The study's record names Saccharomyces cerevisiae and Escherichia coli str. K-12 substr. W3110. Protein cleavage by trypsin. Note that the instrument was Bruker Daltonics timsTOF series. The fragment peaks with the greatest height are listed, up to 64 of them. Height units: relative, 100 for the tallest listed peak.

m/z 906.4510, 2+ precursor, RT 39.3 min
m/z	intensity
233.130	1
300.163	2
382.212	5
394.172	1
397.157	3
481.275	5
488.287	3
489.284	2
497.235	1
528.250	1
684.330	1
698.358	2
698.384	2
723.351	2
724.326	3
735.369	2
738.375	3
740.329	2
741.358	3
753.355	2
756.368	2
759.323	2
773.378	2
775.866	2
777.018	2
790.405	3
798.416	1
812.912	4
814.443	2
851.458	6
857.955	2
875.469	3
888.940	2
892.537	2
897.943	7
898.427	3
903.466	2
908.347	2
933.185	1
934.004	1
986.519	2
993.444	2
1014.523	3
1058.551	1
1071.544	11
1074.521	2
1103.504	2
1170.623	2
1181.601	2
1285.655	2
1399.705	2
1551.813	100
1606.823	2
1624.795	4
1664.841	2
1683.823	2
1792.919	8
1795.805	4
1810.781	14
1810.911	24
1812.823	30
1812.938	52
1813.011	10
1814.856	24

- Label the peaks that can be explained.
  488.287	y4
738.375	y6 +SY
851.458	y7 +L
1014.523	y8 +Y
1071.544	y9 +G
1170.623	y10 +V
1551.813	y14
528.250	b5
741.358	b7 +NV
1074.521	b10 +GYL
1664.841	y15-H2O
397.157	b4-H2O
723.351	b7-H2O
724.326	b7-NH3
897.943	prec-NH3(2+)
481.275	internal PGLNV

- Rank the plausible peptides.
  {"EMPGLNVGYLSYNVQK": 0.99}

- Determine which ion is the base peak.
  At m/z 1551.813 the ion is y14, which denotes the last 14 residues (PGLNVGYLSYNVQK), charge 1+.

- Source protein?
  Dipeptide-binding protein (dppA, P23847, Escherichia coli), residues 286 to 301.